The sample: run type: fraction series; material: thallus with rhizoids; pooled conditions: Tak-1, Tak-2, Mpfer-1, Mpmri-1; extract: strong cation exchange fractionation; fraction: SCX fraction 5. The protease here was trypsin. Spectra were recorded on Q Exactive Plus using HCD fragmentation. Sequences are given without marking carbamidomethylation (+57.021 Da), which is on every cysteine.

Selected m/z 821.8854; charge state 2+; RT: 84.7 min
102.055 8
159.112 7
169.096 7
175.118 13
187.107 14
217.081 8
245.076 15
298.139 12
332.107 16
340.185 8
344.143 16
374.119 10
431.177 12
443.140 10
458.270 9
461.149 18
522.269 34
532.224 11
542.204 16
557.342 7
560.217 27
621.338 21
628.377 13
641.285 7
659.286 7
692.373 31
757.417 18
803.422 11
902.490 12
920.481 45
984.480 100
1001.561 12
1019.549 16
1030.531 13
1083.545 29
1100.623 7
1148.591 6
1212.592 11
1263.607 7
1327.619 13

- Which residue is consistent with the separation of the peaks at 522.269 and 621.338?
  Difference 99.069, in line with valine (V) (residue mass 99.068).

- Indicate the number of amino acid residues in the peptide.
  Peptide length = 14 residues.

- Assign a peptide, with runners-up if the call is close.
  * VSEDEVYEAVSM(ox)LR (99%)

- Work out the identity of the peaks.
  y1: 175.118
y4: 522.269
y5: 621.338
y6: 692.373
y8: 984.480
y9: 1083.545
y10: 1212.592
y11: 1327.619
b2: 187.107
b4: 431.177
b5: 560.217
b6: 659.286
y4-CH4SO: 458.270
y5-CH4SO: 557.342
y6-CH4SO: 628.377
y7-CH4SO: 757.417
y8-CH4SO: 920.481
y9-CH4SO: 1019.549
y10-CH4SO: 1148.591
b2-H2O: 169.096
b3-H2O: 298.139
b5-H2O: 542.204
a2: 159.112
a5: 532.224
internal SE: 217.081
internal ED: 245.076
internal SED: 332.107
internal DEV: 344.143
internal EDE: 374.119
internal SEDE: 461.149
E immonium: 102.055
Looks chimeric with: DSPLEVVVINDTGGVK (2+), giving y8 803.422, y9 902.490, y10 1001.561, y11 1100.623